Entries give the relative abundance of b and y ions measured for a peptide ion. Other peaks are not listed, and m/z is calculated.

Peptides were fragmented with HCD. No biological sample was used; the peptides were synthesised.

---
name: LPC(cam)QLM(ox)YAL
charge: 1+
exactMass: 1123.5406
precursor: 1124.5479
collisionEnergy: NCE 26
mzs: [499.233, 513.238, 612.317, 626.322, 754.380, 759.353, 914.411, 922.416, 993.453, 1011.464]
intensities: [69, 9, 53, 5, 6, 63, 8, 81, 100, 36]
ann: ["b4", "y4", "b5", "y5", "y6", "b6", "y7", "b7", "b8", "y8"]

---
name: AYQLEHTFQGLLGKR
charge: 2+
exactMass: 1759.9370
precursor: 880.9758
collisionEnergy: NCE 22
mzs: [175.119, 303.214, 360.235, 363.166, 473.319, 476.250, 578.833, 605.293, 643.425, 699.896, 742.352, 763.926, 771.484, 843.400, 845.457, 918.552, 990.468, 1019.600, 1118.526, 1156.659, 1285.701, 1401.716, 1586.833]
intensities: [100, 12, 45, 54, 20, 39, 30, 48, 27, 39, 57, 70, 20, 41, 15, 60, 20, 69, 26, 96, 34, 22, 35]
ann: ["y1", "y2", "y3", "b3", "y4", "b4", "y10 2+", "b5", "y6", "y12 2+", "b6", "y13 2+", "y7", "b7", "y14 2+", "y8", "b8", "y9", "b9", "y10", "y11", "b12", "b14"]

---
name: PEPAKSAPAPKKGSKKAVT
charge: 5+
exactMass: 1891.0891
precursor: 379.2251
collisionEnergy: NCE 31
mzs: [120.066, 219.134, 227.103, 262.147, 305.663, 317.200, 324.155, 341.182, 345.711, 348.557, 389.708, 395.193, 404.587, 409.758, 418.266, 425.227, 428.266, 457.277, 473.806, 522.332, 523.287, 523.654, 546.361, 557.851, 606.377, 633.393, 641.896, 685.412, 690.414, 818.509, 946.604, 1043.657]
intensities: [73, 6, 100, 3, 4, 2, 17, 66, 1, 7, 7, 21, 31, 8, 9, 4, 4, 2, 10, 56, 2, 1, 2, 13, 18, 1, 2, 2, 8, 9, 2, 1]
ann: ["y1", "y2", "b2", "b5 2+", "b6 2+", "y6 2+", "b3", "b7 2+", "y7 2+", "y10 3+", "b8 2+", "b4", "y12 3+", "y8 2+", "y4", "b9 2+", "y13 3+", "y14 3+", "y9 2+", "y10 2+", "b5", "y16 3+", "y5", "y11 2+", "y12 2+", "y6", "y13 2+", "y14 2+", "y7", "y8", "y9", "y10"]

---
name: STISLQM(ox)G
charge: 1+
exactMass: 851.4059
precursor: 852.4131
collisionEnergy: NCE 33
mzs: [189.087, 223.075, 302.171, 351.133, 389.203, 464.217, 502.287, 551.249, 630.346, 664.333, 777.381]
intensities: [45, 95, 28, 100, 72, 30, 16, 16, 9, 5, 5]
ann: ["b2", "y2", "b3", "y3", "b4", "y4", "b5", "y5", "b6", "y6", "b7"]

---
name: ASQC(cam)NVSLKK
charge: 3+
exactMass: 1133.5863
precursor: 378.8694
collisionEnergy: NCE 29
mzs: [147.113, 159.076, 238.166, 275.208, 287.135, 344.721, 388.292, 424.737, 447.166, 475.324, 488.766, 532.282, 561.209, 574.392, 688.435, 848.466]
intensities: [45, 34, 9, 37, 2, 3, 20, 27, 2, 100, 8, 19, 4, 18, 22, 45]
ann: ["y1", "b2", "y4 2+", "y2", "b3", "y6 2+", "y3", "y7 2+", "b4", "y4", "y8 2+", "y9 2+", "b5", "y5", "y6", "y7"]

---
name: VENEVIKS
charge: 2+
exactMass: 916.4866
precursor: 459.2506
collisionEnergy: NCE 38
mzs: [106.050, 229.118, 234.145, 343.161, 347.229, 446.297, 472.204, 575.340, 689.383, 818.425]
intensities: [5, 48, 73, 100, 23, 10, 31, 4, 14, 13]
ann: ["y1", "b2", "y2", "b3", "y3", "y4", "b4", "y5", "y6", "y7"]

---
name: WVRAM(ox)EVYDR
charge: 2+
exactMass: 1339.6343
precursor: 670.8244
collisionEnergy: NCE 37
mzs: [175.119, 286.155, 290.146, 442.256, 453.209, 552.278, 681.320, 789.371, 888.440, 1166.530]
intensities: [100, 6, 4, 12, 6, 19, 10, 8, 4, 4]
ann: ["y1", "b2", "y2", "b3", "y3", "y4", "y5", "b6", "b7", "b9"]

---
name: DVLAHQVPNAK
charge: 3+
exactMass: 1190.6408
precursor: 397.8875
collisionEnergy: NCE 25
mzs: [147.113, 215.103, 215.126, 218.150, 332.193, 397.219, 429.246, 432.738, 489.280, 528.314, 538.814, 656.373, 664.341, 793.432]
intensities: [7, 18, 1, 3, 2, 74, 30, 37, 100, 12, 2, 18, 1, 5]
ann: ["y1", "b2", "y4 2+", "y2", "y3", "y7 2+", "y4", "y8 2+", "y9 2+", "y5", "y10 2+", "y6", "b6", "y7"]

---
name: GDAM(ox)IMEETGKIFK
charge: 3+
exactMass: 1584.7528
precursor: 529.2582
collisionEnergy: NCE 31
mzs: [147.113, 173.056, 244.093, 294.181, 347.218, 391.128, 407.265, 411.740, 504.212, 535.360, 541.781, 592.382, 598.323, 671.841, 693.429, 707.359, 822.472, 951.515, 1082.555, 1195.639]
intensities: [38, 36, 55, 36, 16, 29, 20, 8, 8, 5, 100, 40, 75, 30, 51, 16, 47, 76, 49, 14]
ann: ["y1", "b2", "b3", "y2", "y6 2+", "b4", "y3", "y7 2+", "b5", "y4", "y9 2+", "y5", "y10 2+", "y11 2+", "y6", "y12 2+", "y7", "y8", "y9", "y10"]

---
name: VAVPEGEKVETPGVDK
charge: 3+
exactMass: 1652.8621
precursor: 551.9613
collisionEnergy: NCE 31
mzs: [147.113, 171.113, 258.145, 262.140, 270.181, 418.230, 486.772, 515.282, 579.804, 616.330, 644.325, 692.851, 742.386, 745.373, 777.904, 844.441, 972.536, 1158.600, 1287.643]
intensities: [7, 41, 3, 8, 5, 1, 2, 14, 9, 6, 10, 100, 19, 7, 5, 6, 3, 4, 1]
ann: ["y1", "b2", "y5 2+", "y2", "b3", "y4", "y9 2+", "y5", "y11 2+", "y6", "y12 2+", "y13 2+", "y14 2+", "y7", "y15 2+", "y8", "y9", "y11", "y12"]

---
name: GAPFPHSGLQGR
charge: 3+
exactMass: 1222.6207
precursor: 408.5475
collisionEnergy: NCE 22
mzs: [129.066, 309.172, 360.199, 377.701, 426.228, 499.762, 530.305, 548.288, 617.337, 851.448]
intensities: [18, 5, 21, 16, 100, 18, 5, 90, 11, 16]
ann: ["b2", "y6 2+", "y3", "y7 2+", "y8 2+", "y9 2+", "y5", "y10 2+", "y6", "y8"]

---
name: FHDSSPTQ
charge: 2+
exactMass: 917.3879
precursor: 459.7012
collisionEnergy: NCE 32
mzs: [147.076, 248.124, 285.135, 336.143, 345.177, 386.667, 400.162, 487.194, 574.226, 671.278, 772.326]
intensities: [100, 16, 66, 2, 10, 4, 30, 12, 55, 2, 9]
ann: ["y1", "y2", "b2", "b6 2+", "y3", "b7 2+", "b3", "b4", "b5", "b6", "b7"]

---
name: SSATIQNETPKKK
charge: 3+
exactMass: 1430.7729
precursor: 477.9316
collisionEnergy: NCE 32
mzs: [147.113, 175.071, 275.208, 347.156, 403.303, 422.748, 486.777, 500.355, 543.319, 593.843, 601.403, 629.362, 672.878, 730.446, 844.489, 972.547, 1085.631]
intensities: [56, 86, 38, 13, 13, 7, 48, 73, 65, 100, 31, 89, 19, 17, 74, 68, 13]
ann: ["y1", "b2", "y2", "b4", "y3", "y7 2+", "y8 2+", "y4", "y9 2+", "y10 2+", "y5", "y11 2+", "y12 2+", "y6", "y7", "y8", "y9"]